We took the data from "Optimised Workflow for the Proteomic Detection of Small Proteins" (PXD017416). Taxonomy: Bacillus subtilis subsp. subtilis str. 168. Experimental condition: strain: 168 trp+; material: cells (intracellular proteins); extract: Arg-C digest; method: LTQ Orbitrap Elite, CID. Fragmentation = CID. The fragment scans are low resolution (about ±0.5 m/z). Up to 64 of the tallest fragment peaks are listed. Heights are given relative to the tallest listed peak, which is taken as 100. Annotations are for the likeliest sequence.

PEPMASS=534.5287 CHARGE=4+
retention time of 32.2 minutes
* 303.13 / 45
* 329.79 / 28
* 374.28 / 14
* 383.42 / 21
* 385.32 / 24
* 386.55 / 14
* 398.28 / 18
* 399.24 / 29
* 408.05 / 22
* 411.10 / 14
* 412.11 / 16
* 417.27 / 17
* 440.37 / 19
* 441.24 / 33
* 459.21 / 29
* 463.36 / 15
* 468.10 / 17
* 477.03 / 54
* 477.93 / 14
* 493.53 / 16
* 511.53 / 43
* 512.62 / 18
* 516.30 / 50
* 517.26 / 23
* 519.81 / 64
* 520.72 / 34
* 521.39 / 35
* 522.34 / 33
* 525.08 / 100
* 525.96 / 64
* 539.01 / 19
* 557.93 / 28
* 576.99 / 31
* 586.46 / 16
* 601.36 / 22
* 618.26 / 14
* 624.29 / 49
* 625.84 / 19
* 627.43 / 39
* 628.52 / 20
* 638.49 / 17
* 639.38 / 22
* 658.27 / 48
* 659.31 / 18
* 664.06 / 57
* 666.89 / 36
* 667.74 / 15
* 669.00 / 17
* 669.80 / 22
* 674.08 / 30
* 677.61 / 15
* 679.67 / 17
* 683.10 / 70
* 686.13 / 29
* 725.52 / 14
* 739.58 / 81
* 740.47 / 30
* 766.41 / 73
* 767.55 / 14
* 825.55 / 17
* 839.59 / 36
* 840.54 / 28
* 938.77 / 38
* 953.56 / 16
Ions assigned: y(3)+ at 408.05, y(4)+ at 521.39, y(5)+ at 658.27, y(8)++ at 511.53, y(11)++ at 686.13, y(15)+++ at 624.29, y(16)+++ at 666.89, b(6)++ at 383.42, b(9)++ at 557.93, b(10)++ at 601.36, b(11)++ at 683.10, b(12)++ at 739.58, b(14)+++ at 576.99, b(16)+++ at 664.06, b(8)++ or b(12)+++ at 493.53, y(5)+ isotope at 659.31
Best candidate: HKLKEEGYESYLHLFNK (99%)
PTMs: none
Molecular formula: C99H147N25O28
Calculated monoisotopic mass: 2134.0847 Da
Precursor mass error: +0.4 ppm
Share of listed intensity explained: 31%
Cleavages seen: 10 of 16
Protein: Peptide methionine sulfoxide reductase MsrB (msrB, P54155)
Residues: 127-143
Observed mass: 2134.086 Da